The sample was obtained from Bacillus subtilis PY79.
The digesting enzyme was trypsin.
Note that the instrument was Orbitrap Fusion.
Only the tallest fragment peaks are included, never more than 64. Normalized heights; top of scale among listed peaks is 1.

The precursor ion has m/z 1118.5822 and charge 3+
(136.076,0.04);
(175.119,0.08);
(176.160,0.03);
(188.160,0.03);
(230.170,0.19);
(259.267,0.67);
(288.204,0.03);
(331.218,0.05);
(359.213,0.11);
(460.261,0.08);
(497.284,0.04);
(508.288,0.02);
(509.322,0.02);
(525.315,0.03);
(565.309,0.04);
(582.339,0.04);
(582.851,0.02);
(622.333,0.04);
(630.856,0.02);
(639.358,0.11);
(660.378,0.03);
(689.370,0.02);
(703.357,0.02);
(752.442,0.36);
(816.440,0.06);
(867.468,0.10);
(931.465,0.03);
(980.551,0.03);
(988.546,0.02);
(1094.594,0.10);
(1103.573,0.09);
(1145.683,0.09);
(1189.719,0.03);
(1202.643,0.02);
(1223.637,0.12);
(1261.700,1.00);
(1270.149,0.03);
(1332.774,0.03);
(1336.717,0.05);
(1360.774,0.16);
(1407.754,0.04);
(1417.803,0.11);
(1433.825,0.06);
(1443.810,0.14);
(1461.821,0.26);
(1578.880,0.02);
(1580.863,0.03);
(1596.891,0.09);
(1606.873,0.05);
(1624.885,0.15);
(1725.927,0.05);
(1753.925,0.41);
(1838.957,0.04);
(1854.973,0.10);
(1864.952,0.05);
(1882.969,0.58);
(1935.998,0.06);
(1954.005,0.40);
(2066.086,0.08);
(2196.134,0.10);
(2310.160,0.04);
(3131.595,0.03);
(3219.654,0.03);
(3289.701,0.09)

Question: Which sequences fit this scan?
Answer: (tmt)-ETISK(tmt)EDVTYEEAIENIDIGGPGM(ox)LR, 0.98

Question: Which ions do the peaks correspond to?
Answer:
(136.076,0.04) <Y immonium>;
(175.119,0.08) <y(1)>;
(176.160,0.03) <none>;
(188.160,0.03) <none>;
(230.170,0.19) <intact tag>;
(259.267,0.67) <none>;
(288.204,0.03) <y(2)>;
(331.218,0.05) <a(1)>;
(359.213,0.11) <b(1)>;
(460.261,0.08) <b(2)>;
(497.284,0.04) <none>;
(508.288,0.02) <none>;
(509.322,0.02) <b(5)++>;
(525.315,0.03) <y(5)-CH4SO>;
(565.309,0.04) <none>;
(582.339,0.04) <y(6)-CH4SO>;
(582.851,0.02) <none>;
(622.333,0.04) <none>;
(630.856,0.02) <none>;
(639.358,0.11) <y(7)-CH4SO>;
(660.378,0.03) <b(4)>;
(689.370,0.02) <int. SK(tmt)ED>;
(703.357,0.02) <y(7)>;
(752.442,0.36) <y(8)-CH4SO>;
(816.440,0.06) <y(8)>;
(867.468,0.10) <y(9)-CH4SO>;
(931.465,0.03) <y(9)>;
(980.551,0.03) <y(10)-CH4SO>;
(988.546,0.02) <none>;
(1094.594,0.10) <y(11)-CH4SO>;
(1103.573,0.09) <none>;
(1145.683,0.09) <none>;
(1189.719,0.03) <none>;
(1202.643,0.02) <none>;
(1223.637,0.12) <y(12)-CH4SO>;
(1261.700,1.00) <b(7)>;
(1270.149,0.03) <none>;
(1332.774,0.03) <a(8)>;
(1336.717,0.05) <y(13)-CH4SO>;
(1360.774,0.16) <b(8)>;
(1407.754,0.04) <y(14)-CH4SO>;
(1417.803,0.11) <none>;
(1433.825,0.06) <a(9)>;
(1443.810,0.14) <b(9)-H2O>;
(1461.821,0.26) <b(9)>;
(1578.880,0.02) <none>;
(1580.863,0.03) <none>;
(1596.891,0.09) <a(10)>;
(1606.873,0.05) <b(10)-H2O>;
(1624.885,0.15) <b(10)>;
(1725.927,0.05) <a(11)>;
(1753.925,0.41) <b(11)>;
(1838.957,0.04) <none>;
(1854.973,0.10) <a(12)>;
(1864.952,0.05) <b(12)-H2O>;
(1882.969,0.58) <b(12)>;
(1935.998,0.06) <b(13)-H2O>;
(1954.005,0.40) <b(13)>;
(2066.086,0.08) <none>;
(2196.134,0.10) <b(15)>;
(2310.160,0.04) <b(16)>;
(3131.595,0.03) <none>;
(3219.654,0.03) <none>;
(3289.701,0.09) <none>

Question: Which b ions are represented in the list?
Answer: b1, b2, b4, b5, b7, b8, b9, b10, b11, b12, b13, b15 and b16.

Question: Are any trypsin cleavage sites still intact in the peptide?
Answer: 1 left uncut: after K5.

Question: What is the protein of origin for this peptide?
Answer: Bifunctional purine biosynthesis protein PurH (purH, P12048), residues 108 to 133.